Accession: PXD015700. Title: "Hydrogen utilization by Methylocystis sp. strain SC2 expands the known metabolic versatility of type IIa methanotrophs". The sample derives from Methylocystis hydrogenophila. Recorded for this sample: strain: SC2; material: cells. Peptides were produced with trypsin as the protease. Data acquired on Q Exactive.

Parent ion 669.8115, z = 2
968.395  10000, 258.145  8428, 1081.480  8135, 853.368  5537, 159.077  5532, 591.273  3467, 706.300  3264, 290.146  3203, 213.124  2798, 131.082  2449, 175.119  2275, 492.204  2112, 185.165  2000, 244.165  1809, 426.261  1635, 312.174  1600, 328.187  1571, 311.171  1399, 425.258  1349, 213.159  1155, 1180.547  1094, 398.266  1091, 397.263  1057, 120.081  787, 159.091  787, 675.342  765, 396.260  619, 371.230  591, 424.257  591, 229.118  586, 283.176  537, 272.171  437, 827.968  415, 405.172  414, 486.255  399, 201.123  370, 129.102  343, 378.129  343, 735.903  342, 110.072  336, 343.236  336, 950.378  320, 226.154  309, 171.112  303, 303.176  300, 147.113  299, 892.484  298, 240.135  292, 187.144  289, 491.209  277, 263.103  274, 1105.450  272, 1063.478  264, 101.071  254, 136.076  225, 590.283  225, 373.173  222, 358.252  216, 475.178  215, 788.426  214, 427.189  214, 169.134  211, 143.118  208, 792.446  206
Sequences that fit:
#1 SAVLDFDVSDDR: firm
Molecular formula: C56H87N15O23 | Theoretical neutral mass: 1337.6099 Da | Share of listed intensity explained: 75% | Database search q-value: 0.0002 | Protein match: Uncharacterized protein (EHO51_03495, A0A3G8M3I9) | Position in protein: 22-33 | Measured neutral mass: 1337.608 Da
Annotation: y1 at 175.119, y2 at 290.146, y3 at 405.172, y4 at 492.204, y5 at 591.273, y6 at 706.300, y7 at 853.368, y7++ at 427.189, y8 at 968.395, y9 at 1081.480, y10 at 1180.547, b2 at 159.077, b3 at 258.145, b4 at 371.230, b5 at 486.255, y4-NH3 at 475.178, y8-H2O at 950.378, y9-H2O at 1063.478, b3-H2O at 240.135, a2 at 131.082, a4 at 343.236, int(AV-CO) at 143.118, int(AV) at 171.112, int(VL-CO) at 185.165, int(LD-CO) at 201.123, int(VL) at 213.159, int(LD) at 229.118, int(DF) at 263.103, int(VLD) at 328.187, int(DFD) at 378.129, imm. F at 120.081